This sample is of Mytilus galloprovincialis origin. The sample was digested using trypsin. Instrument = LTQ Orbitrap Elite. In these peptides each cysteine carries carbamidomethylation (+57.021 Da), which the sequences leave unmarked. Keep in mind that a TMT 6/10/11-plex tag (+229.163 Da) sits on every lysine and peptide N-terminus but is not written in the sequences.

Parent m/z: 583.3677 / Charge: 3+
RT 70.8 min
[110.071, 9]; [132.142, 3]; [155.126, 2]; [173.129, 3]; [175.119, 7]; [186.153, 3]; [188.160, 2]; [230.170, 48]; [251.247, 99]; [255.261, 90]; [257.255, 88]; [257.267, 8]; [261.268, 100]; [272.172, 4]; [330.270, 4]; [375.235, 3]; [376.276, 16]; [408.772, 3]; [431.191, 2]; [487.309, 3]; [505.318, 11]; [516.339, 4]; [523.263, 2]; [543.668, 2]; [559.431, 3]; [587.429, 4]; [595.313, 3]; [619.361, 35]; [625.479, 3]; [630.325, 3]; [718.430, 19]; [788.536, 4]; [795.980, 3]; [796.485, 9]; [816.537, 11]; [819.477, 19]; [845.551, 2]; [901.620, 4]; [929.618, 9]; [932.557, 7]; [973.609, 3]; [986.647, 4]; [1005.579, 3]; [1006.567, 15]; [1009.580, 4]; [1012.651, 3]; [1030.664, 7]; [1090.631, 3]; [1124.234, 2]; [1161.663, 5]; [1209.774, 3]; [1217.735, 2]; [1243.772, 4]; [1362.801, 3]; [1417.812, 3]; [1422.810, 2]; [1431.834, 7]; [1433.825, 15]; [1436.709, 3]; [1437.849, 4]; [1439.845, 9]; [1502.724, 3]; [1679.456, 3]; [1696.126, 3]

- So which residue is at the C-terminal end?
  That is lysine (K).

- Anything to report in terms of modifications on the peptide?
  No.

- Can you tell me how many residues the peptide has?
  10 residues long.

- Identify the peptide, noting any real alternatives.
  * KAGTLTVNEK (secure, 99%)

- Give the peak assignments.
  y1+: 376.28
y2+: 505.32
y3+: 619.36
y4+: 718.43
y5+: 819.48
y6+: 932.56
y8+: 1090.63
y9+: 1161.66
b1+: 587.43
b4+: 816.54
b4++: 408.77
b5+: 929.62
b6+: 1030.66
b8+: 1243.77
y2-H2O+: 487.31
b6-H2O+: 1012.65
a1+: 559.43
a4+: 788.54
a5+: 901.62
cleaved tag: 230.17

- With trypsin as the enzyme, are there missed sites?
  1 (after K1).

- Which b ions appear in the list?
  b1, b4, b5, b6 and b8.

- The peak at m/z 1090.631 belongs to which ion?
  m/z 1090.631 = y8+; the last 8 residues (GTLTVNEK), charge 1+.